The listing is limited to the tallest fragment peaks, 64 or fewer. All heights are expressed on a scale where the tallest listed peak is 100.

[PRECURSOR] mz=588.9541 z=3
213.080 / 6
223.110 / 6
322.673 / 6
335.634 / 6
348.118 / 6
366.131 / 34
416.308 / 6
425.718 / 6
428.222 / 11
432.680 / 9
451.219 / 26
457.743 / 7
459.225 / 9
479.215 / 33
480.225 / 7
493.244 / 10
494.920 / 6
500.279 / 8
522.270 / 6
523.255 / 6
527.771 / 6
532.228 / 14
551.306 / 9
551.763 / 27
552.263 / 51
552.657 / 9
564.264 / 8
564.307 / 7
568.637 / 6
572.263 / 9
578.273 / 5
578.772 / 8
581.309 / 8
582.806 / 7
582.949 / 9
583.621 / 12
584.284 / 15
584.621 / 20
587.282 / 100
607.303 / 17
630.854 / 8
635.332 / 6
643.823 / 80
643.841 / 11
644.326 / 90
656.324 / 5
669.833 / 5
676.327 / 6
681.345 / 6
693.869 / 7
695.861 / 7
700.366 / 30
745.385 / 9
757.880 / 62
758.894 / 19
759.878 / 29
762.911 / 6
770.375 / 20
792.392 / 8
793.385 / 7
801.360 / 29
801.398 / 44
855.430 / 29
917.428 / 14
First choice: YSDIIAGQFYGHTHR
ID confidence: very high
Modified residues: none
Formula: C80H113N23O23
Theoretical neutral mass: 1763.8380 Da
Cleavages seen: 10 of 14
Neutral mass: 1763.840 Da
Peak assignments:
- 223.110: a2
- 348.118: b3-18
- 366.131: b3
- 451.219: a4
- 459.225: y7^2+
- 479.215: b4
- 523.255: y8^2+
- 551.763: y9^2+
- 578.273: y10-18^2+
- 578.772: y10-17^2+
- 582.949: precursor-18^3+
- 587.282: y10^2+
- 607.303: y5
- 643.823: y11^2+
- 644.326: y11^2+ iso1
- 700.366: y12^2+
- 757.880: y13^2+
- 770.375: y6
- 792.392: y14-18^2+
- 801.398: y14^2+
- 917.428: y7

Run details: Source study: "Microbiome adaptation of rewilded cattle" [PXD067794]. Sample species: Bos taurus. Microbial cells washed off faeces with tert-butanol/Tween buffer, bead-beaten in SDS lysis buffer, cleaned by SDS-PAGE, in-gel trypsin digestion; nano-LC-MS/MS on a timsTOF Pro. Sample details: material: feces; setting: rewilded free-ranging herd, forest and coastal foraging; extract: microbial cell protein, in-gel tryptic digest. The digesting enzyme was trypsin. The instrument was timsTOF Pro.